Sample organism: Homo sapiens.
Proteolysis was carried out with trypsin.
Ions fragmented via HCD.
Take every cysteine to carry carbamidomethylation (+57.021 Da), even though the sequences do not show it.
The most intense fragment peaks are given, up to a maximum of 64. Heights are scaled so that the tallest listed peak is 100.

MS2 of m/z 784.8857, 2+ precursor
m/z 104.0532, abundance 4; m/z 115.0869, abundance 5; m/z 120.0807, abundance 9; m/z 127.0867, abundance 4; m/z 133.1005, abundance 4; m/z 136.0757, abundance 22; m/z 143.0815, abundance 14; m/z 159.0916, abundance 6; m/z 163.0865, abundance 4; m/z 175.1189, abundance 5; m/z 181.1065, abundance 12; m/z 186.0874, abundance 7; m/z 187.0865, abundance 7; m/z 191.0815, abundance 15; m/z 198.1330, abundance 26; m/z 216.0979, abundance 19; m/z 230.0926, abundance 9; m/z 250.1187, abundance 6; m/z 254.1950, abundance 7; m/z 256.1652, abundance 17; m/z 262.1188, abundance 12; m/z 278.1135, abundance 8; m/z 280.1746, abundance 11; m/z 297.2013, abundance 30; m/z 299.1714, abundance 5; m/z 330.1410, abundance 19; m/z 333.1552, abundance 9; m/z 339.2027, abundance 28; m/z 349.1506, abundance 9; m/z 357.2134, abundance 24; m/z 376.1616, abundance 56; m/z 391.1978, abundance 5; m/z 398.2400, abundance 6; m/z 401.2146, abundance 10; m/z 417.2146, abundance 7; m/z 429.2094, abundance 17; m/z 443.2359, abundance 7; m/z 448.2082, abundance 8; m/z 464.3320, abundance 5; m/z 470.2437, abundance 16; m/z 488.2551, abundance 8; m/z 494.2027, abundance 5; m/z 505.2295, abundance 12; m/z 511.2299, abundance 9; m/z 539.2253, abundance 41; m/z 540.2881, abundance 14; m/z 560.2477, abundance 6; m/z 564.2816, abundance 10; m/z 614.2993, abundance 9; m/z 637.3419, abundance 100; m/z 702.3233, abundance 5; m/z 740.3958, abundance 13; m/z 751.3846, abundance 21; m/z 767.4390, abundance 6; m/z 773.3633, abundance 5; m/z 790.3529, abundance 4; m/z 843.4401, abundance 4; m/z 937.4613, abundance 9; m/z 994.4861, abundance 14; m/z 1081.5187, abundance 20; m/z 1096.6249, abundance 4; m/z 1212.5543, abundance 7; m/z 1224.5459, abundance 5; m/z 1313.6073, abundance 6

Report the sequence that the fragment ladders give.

The precursor, m/z 784.8857 with charge state 2+, has neutral mass 1567.757 Da.

y ladder as read from the C-terminus, with water plus a proton (19.018) as the base:
y1 175.1189: +156.1011 = R
y(n) 443.2359: +268.1170 = possibly H + M
y(n) 540.2881: +97.0522 = P
y(n) 637.3419: +97.0538 = P
y(n) 751.3846: +114.0427 = N
y(n) 937.4613: +186.0767 = W
y(n) 994.4861: +57.0248 = G
y(n) 1081.5187: +87.0326 = S
y(n) 1212.5543: +131.0356 = M
y(n) 1313.6073: +101.0530 = T
How far from the last y ion to MH+? 255.16 = possibly R + V

b-ion series, N-terminus onward, starting at 1.007 (a proton):
b(n) 143.0815: +142.0742 = maybe A + A
b(n) 256.1652: +113.0837 = L/I
b(n) 357.2134: +101.0482 = T
b(n) 488.2551: +131.0417 = M

Putting the steps together: [gap 142.0742]LTMSGWNPP[gap 268.1170]R. This is not a full sequence. I and L are not distinguished.

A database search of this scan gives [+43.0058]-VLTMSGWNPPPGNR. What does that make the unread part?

[+43.0058]-V accounts for the 142.0742 gap (calc. 142.074).
PGN accounts for the 268.1170 gap (calc. 268.117).
Peptide mass: 1567.757 Da (calculated).

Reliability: almost certain
What each peak is: y6+ at 637.3419 | b3-H2O+ at 339.2027 | b3+ at 357.2134 | y7+ at 751.3846 | y10+ at 1081.5187 | b2+ at 256.1652 | b4-H2O+ at 470.2437 | y9+ at 994.4861 | y5+ at 540.2881 | b1+ at 143.0815 | y8+ at 937.4613 | b6-H2O+ at 614.2993 | b4+ at 488.2551 | y11+ at 1212.5543 | y4+ at 443.2359 | W immonium at 159.0916 | y12+ at 1313.6073 | a1+ at 115.0869 | y1+ at 175.1189 | M immonium at 104.0532